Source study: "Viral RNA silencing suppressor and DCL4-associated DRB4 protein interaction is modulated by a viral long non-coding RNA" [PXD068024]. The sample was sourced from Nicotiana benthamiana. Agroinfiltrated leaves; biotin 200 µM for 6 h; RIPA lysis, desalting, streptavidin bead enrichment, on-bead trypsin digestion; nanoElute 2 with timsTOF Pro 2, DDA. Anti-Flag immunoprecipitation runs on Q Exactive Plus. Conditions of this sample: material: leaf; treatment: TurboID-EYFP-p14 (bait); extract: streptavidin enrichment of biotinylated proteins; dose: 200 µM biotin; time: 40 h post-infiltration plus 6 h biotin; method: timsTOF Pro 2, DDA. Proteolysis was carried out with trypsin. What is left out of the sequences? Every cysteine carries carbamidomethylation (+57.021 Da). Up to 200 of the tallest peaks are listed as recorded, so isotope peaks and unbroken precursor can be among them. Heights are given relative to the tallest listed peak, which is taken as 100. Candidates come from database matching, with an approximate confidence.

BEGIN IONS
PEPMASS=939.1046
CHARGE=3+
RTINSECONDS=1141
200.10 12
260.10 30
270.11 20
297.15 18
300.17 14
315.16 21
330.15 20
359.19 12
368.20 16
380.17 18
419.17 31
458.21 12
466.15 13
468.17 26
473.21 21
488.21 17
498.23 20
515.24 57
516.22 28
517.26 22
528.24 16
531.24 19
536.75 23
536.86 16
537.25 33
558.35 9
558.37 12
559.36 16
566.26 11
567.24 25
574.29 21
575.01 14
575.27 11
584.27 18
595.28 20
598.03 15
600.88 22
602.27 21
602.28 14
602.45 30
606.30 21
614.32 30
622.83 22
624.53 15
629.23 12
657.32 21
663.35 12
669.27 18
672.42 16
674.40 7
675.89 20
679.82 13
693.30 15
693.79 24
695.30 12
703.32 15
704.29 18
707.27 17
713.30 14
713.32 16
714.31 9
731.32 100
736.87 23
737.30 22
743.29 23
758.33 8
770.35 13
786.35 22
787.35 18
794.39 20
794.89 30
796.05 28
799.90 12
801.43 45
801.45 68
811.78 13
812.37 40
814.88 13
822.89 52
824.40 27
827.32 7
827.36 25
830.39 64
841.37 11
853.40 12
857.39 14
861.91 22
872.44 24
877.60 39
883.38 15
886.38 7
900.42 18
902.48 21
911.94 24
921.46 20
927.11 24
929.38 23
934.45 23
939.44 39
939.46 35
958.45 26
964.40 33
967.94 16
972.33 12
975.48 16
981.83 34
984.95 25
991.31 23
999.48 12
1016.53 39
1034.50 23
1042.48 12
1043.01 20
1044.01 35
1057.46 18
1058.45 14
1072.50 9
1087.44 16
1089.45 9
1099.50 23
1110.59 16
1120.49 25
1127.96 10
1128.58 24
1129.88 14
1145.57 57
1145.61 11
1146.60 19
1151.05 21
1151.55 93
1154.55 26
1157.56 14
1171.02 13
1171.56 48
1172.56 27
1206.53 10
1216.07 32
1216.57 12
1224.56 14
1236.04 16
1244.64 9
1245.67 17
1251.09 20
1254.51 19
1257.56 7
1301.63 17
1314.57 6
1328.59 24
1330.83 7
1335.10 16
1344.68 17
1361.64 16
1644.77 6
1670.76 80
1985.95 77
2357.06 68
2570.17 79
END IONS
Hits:
1. SVQAESEVQNVGDNNVENTENVNVVK	90%
Formula: C114H187N35O48
Calculated monoisotopic mass: 2814.3268 Da
Cleavages seen: 18 of 25
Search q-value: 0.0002
Source protein: Protein SHORT ROOT IN SALT MEDIUM 1 (LOC107802770, A0AC58SDE6)
Protein positions: 963-988
Observed mass: 2814.292 Da
Order not shown by the fragments: S1-Q3, A4-E5, E20-N21, N23-V24, V25-K26
Peak annotations: 558.37 [y5], 801.45 [y7], 902.48 [y8], 1016.53 [y9], 1145.57 [y10], 1244.64 [y11], 622.83 [y11++], 736.87 [y13++], 794.39 [y14++], 1644.77 [y15], 822.89 [y15++], 872.44 [y16++], 1985.95 [y18], 1043.01 [y19++], 1151.05 [y21++], 1251.09 [y23++], 315.16 [b3], 515.24 [b5], 602.27 [b6], 731.32 [b7], 830.39 [b8], 958.45 [b9], 1072.50 [b10], 1171.56 [b11], 1670.76 [b16], 2357.06 [b22], 2570.17 [b24], 614.32 [y11-NH3++], 984.95 [y18-NH3++], 1034.50 [y19-NH3++], 297.15 [b3-H2O], 368.20 [b4-H2O], 498.23 [b5-NH3], 584.27 [b6-H2O], 713.32 [b7-H2O], 812.37 [b8-H2O], 1154.55 [b11-NH3], 200.10 [QA internal], 794.89 [y14++ iso1], 1172.56 [b11 iso1]